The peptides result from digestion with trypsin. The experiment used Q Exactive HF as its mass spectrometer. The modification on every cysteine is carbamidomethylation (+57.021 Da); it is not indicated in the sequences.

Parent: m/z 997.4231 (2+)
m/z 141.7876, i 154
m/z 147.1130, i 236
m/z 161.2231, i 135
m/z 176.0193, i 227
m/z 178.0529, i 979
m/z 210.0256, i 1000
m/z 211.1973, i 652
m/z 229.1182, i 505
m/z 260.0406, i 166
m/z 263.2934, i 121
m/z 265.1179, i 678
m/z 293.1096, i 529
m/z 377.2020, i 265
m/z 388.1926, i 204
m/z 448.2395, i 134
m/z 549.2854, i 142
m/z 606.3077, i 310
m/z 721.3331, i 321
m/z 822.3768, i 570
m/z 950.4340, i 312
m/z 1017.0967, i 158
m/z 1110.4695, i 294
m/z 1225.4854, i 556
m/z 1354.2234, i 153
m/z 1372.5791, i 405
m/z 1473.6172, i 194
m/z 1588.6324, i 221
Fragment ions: 147.11: y1 +K | 377.20: y3 +TE | 448.24: y4 +A | 549.29: y5 +T | 606.31: y6 +G | 721.33: y7 +N[+0.9840] | 822.38: y8 +T | 950.43: y10 +GA | 1110.47: y11 +C | 1225.49: y12 +D | 1372.58: y13 +F | 1473.62: y14 +T | 1588.63: y15 +D | 293.11: b2 +EY | 388.19: b3-18 | 265.12: a2 | 229.12: int. LD
Shortlist:
* EYLDTFDCGATN[+0.9840]GTATEK | 99%
Modified residues: deamidation on N12 | Elemental formula: C83H124N20O35S | Calculated mass: 1992.8259 Da | Error: +2.9 ppm | Share of listed intensity explained: 61% | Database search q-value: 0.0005